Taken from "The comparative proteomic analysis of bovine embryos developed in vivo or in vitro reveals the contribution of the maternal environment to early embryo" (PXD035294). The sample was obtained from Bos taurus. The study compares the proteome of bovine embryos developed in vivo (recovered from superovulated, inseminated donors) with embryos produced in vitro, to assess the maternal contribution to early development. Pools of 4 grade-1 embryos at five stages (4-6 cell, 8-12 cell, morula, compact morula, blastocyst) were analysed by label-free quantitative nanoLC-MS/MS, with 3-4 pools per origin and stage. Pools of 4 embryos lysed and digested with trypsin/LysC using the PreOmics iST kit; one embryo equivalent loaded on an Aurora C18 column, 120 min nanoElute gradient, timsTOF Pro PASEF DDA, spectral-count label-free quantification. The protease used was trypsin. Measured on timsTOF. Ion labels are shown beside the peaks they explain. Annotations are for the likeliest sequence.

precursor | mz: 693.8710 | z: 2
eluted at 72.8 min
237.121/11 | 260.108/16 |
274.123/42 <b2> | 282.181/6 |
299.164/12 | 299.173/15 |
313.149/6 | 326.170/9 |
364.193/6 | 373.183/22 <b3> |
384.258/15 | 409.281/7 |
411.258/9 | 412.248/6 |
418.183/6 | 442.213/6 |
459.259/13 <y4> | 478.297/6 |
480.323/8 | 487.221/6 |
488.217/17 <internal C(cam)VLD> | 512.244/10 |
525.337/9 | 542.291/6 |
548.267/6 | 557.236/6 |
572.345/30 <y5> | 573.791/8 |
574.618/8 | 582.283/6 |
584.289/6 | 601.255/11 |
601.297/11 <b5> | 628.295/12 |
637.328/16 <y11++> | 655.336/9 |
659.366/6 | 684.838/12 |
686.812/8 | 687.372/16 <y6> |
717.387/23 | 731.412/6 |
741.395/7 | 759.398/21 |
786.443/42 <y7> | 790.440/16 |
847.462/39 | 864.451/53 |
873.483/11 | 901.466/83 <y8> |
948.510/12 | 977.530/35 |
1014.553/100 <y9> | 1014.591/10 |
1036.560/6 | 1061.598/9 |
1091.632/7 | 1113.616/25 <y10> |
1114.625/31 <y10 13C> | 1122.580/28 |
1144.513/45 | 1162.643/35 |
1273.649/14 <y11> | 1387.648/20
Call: IC(cam)VLDVDLQGVR - very strong, 99%
Molecular formula: C59H103N17O19S
Calculated monoisotopic mass: 1385.7337 Da
Intensity explained: 41%
Bond coverage: 8 of 11
Protein match: Guanylate kinase (GUK1, P46195)
Protein positions: 97-108
Species: Bos taurus
Neutral mass: 1385.727 Da